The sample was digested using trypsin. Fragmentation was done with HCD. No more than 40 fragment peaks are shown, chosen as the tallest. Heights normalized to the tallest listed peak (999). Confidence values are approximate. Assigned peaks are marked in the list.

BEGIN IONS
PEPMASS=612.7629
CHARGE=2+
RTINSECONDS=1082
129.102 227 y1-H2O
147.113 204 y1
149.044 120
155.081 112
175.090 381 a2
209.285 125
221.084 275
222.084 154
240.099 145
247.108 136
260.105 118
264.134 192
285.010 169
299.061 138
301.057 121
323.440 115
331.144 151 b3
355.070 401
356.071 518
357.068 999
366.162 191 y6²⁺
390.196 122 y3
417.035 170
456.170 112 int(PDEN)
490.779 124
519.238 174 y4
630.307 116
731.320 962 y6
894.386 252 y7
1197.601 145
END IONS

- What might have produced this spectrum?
  AMQYPDENEK - secure

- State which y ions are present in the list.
  y1, y3, y4, y6 and y7.